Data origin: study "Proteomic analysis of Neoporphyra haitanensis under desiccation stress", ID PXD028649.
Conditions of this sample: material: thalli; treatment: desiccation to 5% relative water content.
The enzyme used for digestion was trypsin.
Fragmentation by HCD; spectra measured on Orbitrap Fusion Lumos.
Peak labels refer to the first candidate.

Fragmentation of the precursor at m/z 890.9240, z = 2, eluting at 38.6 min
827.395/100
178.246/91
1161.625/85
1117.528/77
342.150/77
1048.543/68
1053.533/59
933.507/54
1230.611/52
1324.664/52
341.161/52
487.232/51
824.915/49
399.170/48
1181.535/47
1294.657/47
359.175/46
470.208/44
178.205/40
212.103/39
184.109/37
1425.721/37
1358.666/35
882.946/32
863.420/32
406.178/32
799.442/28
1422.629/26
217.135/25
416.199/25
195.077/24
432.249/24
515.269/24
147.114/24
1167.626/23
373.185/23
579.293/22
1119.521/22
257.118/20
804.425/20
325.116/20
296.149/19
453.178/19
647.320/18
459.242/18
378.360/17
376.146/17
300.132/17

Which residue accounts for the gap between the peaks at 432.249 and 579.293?
The interval measures 147.044 and matches methionine (M) with oxidation, residue mass 147.035.

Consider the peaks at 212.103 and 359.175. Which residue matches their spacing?
With a residue mass of 147.068, phenylalanine (F) matches the gap of 147.072.

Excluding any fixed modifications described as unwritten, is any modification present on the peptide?
Yes, this peptide carries oxidation on M9 and oxidation on M13.

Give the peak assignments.
y1 +K 147.114, y4 +DAV 432.249, y5 +M[Oxidation] 579.293, y8 +GNI 863.420, y11 +GNM[Oxidation] 1181.535, b2 +NP 212.103, b3 +F 359.175, b4 +G 416.199, b5 +A 487.232, y8-64 799.442, y16-18^2 824.915, b2-17 195.077, b3-18 341.161, b3-17 342.150, b4-17 399.170, b5-17 470.208, a2 184.109

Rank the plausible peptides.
{"NPFGALGNM[Oxidation]GNIM[Oxidation]DAVK": "99%"}

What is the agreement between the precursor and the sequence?
The computed m/z is 890.9215; the error is therefore +2.8 ppm.

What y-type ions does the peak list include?
y1, y4, y5, y8 and y11.

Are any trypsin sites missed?
No.

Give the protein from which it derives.
Uncharacterized protein (I4F81_001209, A0ACC3BL05, Pyropia yezoensis), residues 54 to 70.